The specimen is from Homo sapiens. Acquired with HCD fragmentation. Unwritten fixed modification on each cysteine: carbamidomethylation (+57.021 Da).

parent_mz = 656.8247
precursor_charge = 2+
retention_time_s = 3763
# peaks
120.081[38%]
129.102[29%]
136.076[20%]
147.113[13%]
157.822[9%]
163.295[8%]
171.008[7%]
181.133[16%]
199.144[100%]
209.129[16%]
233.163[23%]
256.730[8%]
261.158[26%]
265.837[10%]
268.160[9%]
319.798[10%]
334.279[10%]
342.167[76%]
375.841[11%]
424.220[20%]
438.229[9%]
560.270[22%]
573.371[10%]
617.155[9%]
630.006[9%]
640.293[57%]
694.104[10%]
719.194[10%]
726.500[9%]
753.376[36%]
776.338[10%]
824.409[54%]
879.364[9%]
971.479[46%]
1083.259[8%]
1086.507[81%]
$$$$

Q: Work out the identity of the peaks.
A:
| m/z | ion |
|---|---|
| 147.113 | y1 +K |
| 261.158 | y2 +N |
| 424.220 | y3 +Y |
| 640.293 | y5 +SE |
| 753.376 | y6 +I |
| 824.409 | y7 +A |
| 971.479 | y8 +F |
| 1086.507 | y9 +D |
| 342.167 | b3 +[Acetyl]-ALD |
| 560.270 | b5 +FA |
| 129.102 | y1-H2O |
| 209.129 | b2-H2O |
| 199.144 | a2 |
| 120.081 | F immonium |
| 136.076 | Y immonium |

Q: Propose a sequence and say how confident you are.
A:
- [Acetyl]-ALDFAISEYNK (prob. 0.99)

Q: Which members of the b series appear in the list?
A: b3 and b5.

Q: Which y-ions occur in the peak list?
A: y1, y2, y3, y5, y6, y7, y8 and y9.

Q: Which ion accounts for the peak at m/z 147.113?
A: m/z 147.113 is labelled y1, which refers to the last residue (K), charge 1+.